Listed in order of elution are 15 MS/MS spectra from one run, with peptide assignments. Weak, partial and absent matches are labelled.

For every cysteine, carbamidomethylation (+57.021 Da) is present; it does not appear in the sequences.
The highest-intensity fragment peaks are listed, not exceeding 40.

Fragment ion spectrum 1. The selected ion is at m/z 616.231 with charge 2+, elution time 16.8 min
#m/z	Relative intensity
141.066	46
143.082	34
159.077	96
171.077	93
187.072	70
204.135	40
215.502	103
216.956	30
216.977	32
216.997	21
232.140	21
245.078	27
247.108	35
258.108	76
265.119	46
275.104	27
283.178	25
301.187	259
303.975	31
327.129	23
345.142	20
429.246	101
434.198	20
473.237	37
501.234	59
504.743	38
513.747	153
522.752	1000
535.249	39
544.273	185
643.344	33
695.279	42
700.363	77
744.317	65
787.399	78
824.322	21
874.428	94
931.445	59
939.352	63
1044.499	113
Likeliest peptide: EYDECTSDGR (0.90)
Explained intensity: 8%; Protein's organism: Bos taurus
Peak identities: y2 (232.140), a2 (265.119), b2-H2O (275.104), y4 (434.198), y5 (535.249), y6 (695.279), y7 (824.322), y8 (939.352)

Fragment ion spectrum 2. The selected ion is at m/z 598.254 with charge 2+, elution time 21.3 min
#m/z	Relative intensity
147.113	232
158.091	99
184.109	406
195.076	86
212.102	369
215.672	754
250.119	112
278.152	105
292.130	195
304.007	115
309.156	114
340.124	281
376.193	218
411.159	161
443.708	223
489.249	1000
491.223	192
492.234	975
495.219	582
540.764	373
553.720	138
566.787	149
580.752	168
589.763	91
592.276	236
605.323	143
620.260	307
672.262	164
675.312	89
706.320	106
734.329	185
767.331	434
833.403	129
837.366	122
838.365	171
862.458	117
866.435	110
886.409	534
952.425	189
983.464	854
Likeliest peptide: ENNAFEDGGSR (0.99)
Explained intensity: 19%; Protein's organism: Bos taurus
Peak identities: y1-NH3 (158.091), b3-H2O (340.124), y4 (376.193), b4-H2O (411.159), y5 (491.223), y6 (620.260), y7 (767.331), y8 (838.365), y9 (952.425)
Another precursor seems to contribute: NPPPNADPNMK (2+), giving y1 (147.113), b2 (212.102), y2 (278.152), b3 (309.156), y4 (489.249), y6 (675.312), y8 (886.409), y9 (983.464)

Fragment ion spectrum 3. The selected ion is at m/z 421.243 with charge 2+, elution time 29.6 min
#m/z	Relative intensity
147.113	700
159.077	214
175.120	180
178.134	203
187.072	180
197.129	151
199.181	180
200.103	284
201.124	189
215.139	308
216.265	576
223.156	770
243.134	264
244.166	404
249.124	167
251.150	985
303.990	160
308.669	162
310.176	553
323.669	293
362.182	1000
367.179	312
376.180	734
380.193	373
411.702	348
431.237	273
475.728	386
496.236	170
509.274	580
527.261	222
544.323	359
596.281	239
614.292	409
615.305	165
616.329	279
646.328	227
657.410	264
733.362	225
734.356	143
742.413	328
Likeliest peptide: VGNVEVPK (0.90)
Explained intensity: 10%; Protein's organism: Bos taurus
Peak identities: y1 (147.113), y2 (244.166), y7 (742.413)
Another precursor seems to contribute: HLEFSHAQYK (3+), giving b2 (251.150), y2 (310.176), b3 (380.193), y4 (509.274), b4 (527.261), b5 (614.292), y5 (646.328), y6 (733.362)

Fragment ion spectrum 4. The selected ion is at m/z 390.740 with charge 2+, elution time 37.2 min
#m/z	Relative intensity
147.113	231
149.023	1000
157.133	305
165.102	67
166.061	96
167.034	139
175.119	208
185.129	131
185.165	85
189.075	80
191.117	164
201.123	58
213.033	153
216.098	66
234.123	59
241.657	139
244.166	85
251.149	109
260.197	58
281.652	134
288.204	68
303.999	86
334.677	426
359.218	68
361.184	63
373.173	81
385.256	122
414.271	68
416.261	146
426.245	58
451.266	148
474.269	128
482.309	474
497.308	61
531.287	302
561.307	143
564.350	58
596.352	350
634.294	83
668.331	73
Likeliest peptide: ALNPPIR (0.99)
Explained intensity: 28%; Protein's organism: Bos taurus
Peak identities: a2 (157.133), y1 (175.119), b2 (185.129), y4 2+ (241.657), y2 (288.204), y3 (385.256), y4 (482.309), y5 (596.352)

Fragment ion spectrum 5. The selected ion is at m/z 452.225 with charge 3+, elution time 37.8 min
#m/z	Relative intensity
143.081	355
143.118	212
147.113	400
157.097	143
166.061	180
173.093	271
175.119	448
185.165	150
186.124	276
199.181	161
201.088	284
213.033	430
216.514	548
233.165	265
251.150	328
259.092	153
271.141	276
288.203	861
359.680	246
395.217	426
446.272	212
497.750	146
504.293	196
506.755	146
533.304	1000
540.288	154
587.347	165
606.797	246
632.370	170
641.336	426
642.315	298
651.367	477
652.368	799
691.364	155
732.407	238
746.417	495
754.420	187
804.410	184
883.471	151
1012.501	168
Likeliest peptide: AAAEEEITHDIR (0.99)
Explained intensity: 30%; Protein's organism: Bos taurus
Peak identities: b2 (143.081), y1 (175.119), a3 (186.124), y2 (288.203), y8-H2O 2+ (497.750), y8 2+ (506.755), y4 (540.288), y10 2+ (606.797), y5 (641.336), y11 2+ (642.315), y6 (754.420), y8 (1012.501)

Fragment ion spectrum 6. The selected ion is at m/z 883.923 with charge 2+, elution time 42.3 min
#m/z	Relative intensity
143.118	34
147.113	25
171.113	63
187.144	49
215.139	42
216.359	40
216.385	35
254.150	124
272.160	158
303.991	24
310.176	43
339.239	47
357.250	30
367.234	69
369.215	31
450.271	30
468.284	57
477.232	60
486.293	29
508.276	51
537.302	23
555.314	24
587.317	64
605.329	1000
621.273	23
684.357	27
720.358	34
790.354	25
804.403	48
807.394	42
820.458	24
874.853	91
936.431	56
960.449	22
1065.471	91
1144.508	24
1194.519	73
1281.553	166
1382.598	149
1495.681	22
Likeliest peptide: VATLTSEEESDPPTYK (0.99)
Explained intensity: 83%; Protein's organism: Bos taurus
Peak identities: a2 (143.118), y1 (147.113), b2 (171.113), internal TL-CO (187.144), internal TL (215.139), b3-H2O (254.150), b3 (272.160), y2 (310.176), b4-H2O (367.234), b5-H2O (468.284), b5 (486.293), y4 (508.276), b6-H2O (555.314), y5-H2O (587.317), y5 (605.329), b7-H2O (684.357), y6 (720.358), y7 (807.394), y8 (936.431), b9 (960.449), y9 (1065.471), b11-H2O (1144.508), y10 (1194.519), y11 (1281.553), y12 (1382.598), y13 (1495.681)

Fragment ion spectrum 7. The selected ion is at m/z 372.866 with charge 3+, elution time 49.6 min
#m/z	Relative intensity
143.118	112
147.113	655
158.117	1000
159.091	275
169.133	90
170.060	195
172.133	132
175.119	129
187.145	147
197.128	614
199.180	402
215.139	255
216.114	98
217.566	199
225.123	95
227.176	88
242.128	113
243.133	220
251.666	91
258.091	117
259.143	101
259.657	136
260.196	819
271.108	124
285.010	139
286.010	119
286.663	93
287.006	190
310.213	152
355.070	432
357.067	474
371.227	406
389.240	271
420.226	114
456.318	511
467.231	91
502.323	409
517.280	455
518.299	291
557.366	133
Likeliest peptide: TIHTFPCLK (0.98)
Explained intensity: 30%; Protein's organism: Bos taurus
Peak identities: y1 (147.113), a2 (187.145), b2-H2O (197.128), b2 (215.139), y4 2+ (259.143), y2 (260.196), y3 (420.226), y4 (517.280)

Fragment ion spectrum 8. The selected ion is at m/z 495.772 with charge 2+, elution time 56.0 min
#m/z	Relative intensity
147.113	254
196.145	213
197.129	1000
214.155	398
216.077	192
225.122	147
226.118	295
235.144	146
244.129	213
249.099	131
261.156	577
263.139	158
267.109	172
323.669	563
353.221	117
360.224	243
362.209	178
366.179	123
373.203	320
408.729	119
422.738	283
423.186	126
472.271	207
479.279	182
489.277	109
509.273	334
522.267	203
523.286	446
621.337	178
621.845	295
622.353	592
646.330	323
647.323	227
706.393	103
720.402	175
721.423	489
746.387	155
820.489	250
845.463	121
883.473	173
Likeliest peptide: GVQGDFLVR (0.60); another sequence or form (0.40)
Peak identities: y7-H2O 2+ (408.729), y6 (706.393)
Another precursor seems to contribute: QIGVEHVVVYVNK (3+), giving y1 (147.113), y2 (261.156), y3 (360.224), y4 (523.286), y5 (622.353), y6 (721.423), y7 (820.489)

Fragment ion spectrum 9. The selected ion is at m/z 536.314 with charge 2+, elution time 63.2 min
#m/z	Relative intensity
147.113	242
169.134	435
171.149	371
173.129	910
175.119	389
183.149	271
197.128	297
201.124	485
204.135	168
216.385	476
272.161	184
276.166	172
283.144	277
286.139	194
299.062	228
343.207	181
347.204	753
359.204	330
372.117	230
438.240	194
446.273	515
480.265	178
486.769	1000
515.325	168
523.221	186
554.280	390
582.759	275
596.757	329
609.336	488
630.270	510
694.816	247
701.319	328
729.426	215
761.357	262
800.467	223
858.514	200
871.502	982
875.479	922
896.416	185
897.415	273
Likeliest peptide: TVAAVDLLNR (0.99)
Explained intensity: 24%; Protein's organism: Bos taurus
Peak identities: a2 (173.129), y1 (175.119), b2 (201.124), b3 (272.161), internal AVD (286.139), y6 (729.426), y7 (800.467), y8 (871.502)

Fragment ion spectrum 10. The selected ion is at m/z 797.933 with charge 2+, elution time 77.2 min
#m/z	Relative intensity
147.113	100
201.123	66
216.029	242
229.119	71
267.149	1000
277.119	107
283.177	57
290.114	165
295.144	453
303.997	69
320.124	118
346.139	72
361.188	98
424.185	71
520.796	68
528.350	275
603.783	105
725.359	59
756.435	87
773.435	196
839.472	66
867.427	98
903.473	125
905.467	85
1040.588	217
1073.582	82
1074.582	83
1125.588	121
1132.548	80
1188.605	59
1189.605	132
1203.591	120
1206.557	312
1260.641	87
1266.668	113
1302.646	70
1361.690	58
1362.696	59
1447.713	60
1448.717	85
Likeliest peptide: GLASPEPGLPAPYLGR (0.60); another sequence or form (0.40)
Peak identities: y10 2+ (520.796), y7 (773.435), y10 (1040.588), y12 (1266.668)

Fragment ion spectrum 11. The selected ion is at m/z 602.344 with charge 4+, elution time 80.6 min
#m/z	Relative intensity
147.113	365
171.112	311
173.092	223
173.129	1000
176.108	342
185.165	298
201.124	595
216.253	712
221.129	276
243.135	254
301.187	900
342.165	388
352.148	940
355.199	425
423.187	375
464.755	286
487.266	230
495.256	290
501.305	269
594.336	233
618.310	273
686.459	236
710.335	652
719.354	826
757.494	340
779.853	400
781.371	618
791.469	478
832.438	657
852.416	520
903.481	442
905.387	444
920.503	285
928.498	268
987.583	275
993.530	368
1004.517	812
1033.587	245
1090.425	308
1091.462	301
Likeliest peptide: ETLELLKPIGKEDPQTLPSLGK (0.60); another sequence or form (0.40)
Peak identities: y1 (147.113), y5 (501.305), b18-NH3 2+ (993.530)

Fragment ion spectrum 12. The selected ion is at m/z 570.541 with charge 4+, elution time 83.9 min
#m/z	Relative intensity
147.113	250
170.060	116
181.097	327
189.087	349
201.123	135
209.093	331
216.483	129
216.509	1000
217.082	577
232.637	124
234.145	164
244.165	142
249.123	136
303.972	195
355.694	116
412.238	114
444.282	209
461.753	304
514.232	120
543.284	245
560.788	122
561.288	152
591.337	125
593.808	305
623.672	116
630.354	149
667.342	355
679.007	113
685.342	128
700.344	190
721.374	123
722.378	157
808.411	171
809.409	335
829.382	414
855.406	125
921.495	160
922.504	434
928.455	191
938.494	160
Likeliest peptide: EPPAHSVEVFTFDLHEPLSK (0.90)
Explained intensity: 33%; Protein's organism: Bos taurus
Peak identities: y1 (147.113), b2-H2O (209.093), y2 (234.145), y6 2+ (355.694), y7 2+ (412.238), y4 (444.282), y9 2+ (543.284), y10 2+ (593.808), y11 2+ (667.342), b7-H2O (700.344), b8-H2O (829.382), b9-H2O (928.455), y8 (938.494)

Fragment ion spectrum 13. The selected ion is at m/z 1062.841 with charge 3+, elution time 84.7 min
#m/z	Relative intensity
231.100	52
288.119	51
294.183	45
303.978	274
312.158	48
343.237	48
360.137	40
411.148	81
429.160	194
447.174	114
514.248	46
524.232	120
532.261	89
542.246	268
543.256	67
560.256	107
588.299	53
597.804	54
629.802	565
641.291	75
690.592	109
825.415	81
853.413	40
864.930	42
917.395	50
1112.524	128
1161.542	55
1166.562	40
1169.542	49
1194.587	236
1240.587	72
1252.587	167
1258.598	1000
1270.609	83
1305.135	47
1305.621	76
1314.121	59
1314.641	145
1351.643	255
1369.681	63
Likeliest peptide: ETESIPPVTMDLASAEGTVPPTDQEM[+15.9949]TPVK (0.60); another sequence or form (0.40)
Peak identities: b2 (231.100), internal SAE (288.119), internal PPV (294.183), y3 (343.237), b3 (360.137), b4-H2O (429.160), b4 (447.174), y9-NH3 2+ (524.232), a5 (532.261), b5-H2O (542.246), b5 (560.256), y11-CH4SO 2+ (597.804), y11 2+ (629.802), y10 (1161.542), y11-H2O (1240.587), y11 (1258.598), y25-H2O 2+ (1305.135), y25-NH3 2+ (1305.621), y25 2+ (1314.121)

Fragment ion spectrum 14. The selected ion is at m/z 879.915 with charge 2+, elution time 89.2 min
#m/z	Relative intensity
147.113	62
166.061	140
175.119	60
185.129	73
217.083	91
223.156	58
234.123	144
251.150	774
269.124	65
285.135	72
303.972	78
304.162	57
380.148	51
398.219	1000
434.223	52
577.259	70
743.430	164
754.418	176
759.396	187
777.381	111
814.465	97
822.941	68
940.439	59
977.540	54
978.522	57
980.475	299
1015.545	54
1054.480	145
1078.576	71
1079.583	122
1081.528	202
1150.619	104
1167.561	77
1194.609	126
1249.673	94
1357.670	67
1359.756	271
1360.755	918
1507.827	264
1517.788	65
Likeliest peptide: DTIDFLNYTVSADER (0.90)
Explained intensity: 10%; Protein's organism: Bos taurus
Peak identities: y1 (175.119), b2 (217.083), y2 (304.162), y5 (577.259), y7 (777.381), y8 (940.439), y9 (1054.480), y10 (1167.561)
Another precursor seems to contribute: IHFPLATYAPVISAEK (2+), giving y1 (147.113), b2 (251.150), b3 (398.219), y4 (434.223), y7 (743.430), y8 (814.465), y10 (1078.576), y13 (1359.756)

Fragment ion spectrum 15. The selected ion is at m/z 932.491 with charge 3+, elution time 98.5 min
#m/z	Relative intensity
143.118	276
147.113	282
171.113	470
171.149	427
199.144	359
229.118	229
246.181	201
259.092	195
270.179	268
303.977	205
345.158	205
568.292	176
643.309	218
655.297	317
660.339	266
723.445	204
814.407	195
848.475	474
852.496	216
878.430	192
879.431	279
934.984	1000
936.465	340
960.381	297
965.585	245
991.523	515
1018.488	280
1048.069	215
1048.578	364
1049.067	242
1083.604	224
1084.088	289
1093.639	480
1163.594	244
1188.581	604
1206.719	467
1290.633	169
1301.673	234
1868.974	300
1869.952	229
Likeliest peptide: AVVEACALLPDLEILPSGDRTEIGEK (0.90)
Explained intensity: 44%; Protein's organism: Bos taurus
Peak identities: a2 (143.118), y1 (147.113), b2 (171.113), b3 (270.179), internal CAL (345.158), b8 (814.407), y17 2+ (934.984), y18 2+ (991.523), y19 2+ (1048.069), y19 2+ M+1 (1048.578), y20 2+ (1083.604), y21 2+ (1163.594), y11 (1188.581), y12 (1301.673), y17 (1868.974)

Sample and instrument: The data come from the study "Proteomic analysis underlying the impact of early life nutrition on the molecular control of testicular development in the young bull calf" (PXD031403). In terms of species, the sample is from Bos taurus. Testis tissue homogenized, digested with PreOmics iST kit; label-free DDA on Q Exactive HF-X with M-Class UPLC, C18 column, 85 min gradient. The sample: material: testes parenchyma. The digesting enzyme was trypsin. Dissociation method: HCD.